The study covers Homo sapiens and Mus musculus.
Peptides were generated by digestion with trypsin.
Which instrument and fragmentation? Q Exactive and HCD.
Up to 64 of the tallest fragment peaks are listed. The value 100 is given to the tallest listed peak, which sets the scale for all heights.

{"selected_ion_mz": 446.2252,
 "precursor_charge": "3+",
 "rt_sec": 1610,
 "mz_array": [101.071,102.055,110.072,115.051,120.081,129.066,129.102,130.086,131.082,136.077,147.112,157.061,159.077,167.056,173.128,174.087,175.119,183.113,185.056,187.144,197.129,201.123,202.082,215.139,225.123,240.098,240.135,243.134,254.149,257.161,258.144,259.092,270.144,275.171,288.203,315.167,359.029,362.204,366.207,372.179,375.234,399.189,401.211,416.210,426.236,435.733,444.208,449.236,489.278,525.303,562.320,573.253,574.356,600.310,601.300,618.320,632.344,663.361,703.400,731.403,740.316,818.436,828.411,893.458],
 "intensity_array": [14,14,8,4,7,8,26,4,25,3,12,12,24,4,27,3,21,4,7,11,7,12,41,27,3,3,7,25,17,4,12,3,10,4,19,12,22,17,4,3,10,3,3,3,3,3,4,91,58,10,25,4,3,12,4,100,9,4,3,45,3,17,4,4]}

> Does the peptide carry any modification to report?
No.

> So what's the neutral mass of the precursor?
From (m/z − 1.00728) × 3 we get 1335.654 Da.

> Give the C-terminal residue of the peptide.
Lysine, symbol K.

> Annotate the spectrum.
y1 +K 147.112
y2 +Q 275.171
y3 +S 362.204
y4 +S 449.236
y4^2+ 225.123
y5 +I 562.320
y6 +T 663.361
y8 +ET 893.458
b2 +SN 202.082
b3 +I 315.167
b4 +E 444.208
b5 +E 573.253
y1-H2O 129.102
y1-NH3 130.086
y2-H2O 257.161
y2-NH3 258.144
b2-NH3 185.056
a2 174.087
int IEE 372.179
imm(Q) 101.071
imm(E) 102.055

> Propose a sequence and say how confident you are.
SNIEETTISSQK (almost certain, 99%)
Looks chimeric with: ASLENSLR/2 at m/z 445.24, with b2 159.077, y1 175.119, y2 288.203, y3 375.234, y4 489.278, y5 618.320, y6 731.403, y7 818.436